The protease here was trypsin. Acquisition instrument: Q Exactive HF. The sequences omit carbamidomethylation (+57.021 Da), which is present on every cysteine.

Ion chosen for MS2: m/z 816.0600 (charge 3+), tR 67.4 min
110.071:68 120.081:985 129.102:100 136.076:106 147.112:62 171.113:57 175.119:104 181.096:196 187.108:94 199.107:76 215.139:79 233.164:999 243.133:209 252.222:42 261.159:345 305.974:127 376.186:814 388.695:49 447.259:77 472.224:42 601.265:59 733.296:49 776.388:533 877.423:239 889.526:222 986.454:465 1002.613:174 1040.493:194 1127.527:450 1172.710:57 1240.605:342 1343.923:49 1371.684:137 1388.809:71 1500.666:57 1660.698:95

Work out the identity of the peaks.
175.119: y1 | 776.388: y7 | 388.695: y7(2+) | 877.423: y8 | 1040.493: y9 | 1127.527: y10 | 1240.605: y11 | 1500.666: y13 | 1660.698: y14 | 986.454: y17(2+) | 261.159: b2 | 376.186: b3 | 233.164: a2 | 171.113: internal-PT-CO | 181.096: internal-PT-H2O | 199.107: internal-PT | 215.139: internal-TL | 601.265: internal-PTLCE | 120.081: Imm-F | 136.076: Imm-Y

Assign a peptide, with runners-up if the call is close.
FIDVPTLCEMLSYTPSSSKDR (prob. 99%)

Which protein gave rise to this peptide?
Mannose-6-phosphate isomerase (MPI, P34949), residues 302 to 322.

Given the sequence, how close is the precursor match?
The error is +1.1 ppm relative to the theoretical m/z of 816.0591.

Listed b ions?
b2 and b3.